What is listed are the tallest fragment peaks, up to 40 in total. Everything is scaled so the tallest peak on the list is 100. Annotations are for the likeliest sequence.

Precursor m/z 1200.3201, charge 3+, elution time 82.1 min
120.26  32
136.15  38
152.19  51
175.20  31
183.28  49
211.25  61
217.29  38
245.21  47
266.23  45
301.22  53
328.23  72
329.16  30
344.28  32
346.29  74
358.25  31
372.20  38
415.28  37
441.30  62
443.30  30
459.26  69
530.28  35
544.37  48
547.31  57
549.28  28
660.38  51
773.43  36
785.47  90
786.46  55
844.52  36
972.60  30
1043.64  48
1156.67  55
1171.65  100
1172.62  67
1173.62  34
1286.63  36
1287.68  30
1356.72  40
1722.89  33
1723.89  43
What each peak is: 175.20 is y1; 544.37 is y4; 786.46 is y6; 1172.62 is y10; 1287.68 is y11; 1723.89 is y15; 211.25 is b2; 358.25 is b3; 459.26 is b4; 1043.64 is b19^2+; 1156.67 is b21^2+; 549.28 is y9-18^2+; 441.30 is b4-18; 183.28 is a2; 120.26 is F immonium; 1173.62 is y10 isotope
Match: LPFTLATNQVEISPVHQPLLLDGTLDQ(deam)LQQLR [very weak, 30%] / LPFTLATN(deam)QVEISPVHQPLLLDGTLDQLQQLR [very weak, 20%] / LPFTLATNQVEISPVHQPLLLDGTLDQLQQLR via the M+1 peak [very weak, 15%] / LPFTLATNQVEISPVHQ(deam)PLLLDGTLDQLQQLR [very weak, 10%]
Precursor neutral mass: 3597.938 Da

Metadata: Sample from Escherichia coli. Overnight Mueller-Hinton II broth cultures pelleted; lysis in deoxycholate buffer with heat and sonication, reduction, alkylation, acetone precipitation, trypsin digestion; nano-LC C18 90-min gradient, Orbitrap Fusion Lumos DDA, HCD with ion trap MS/MS. The sample was digested using trypsin. The instrument in this experiment was Orbitrap Fusion Lumos; ions were fragmented by HCD. Fragment masses are of low resolution, good to about 0.5 m/z.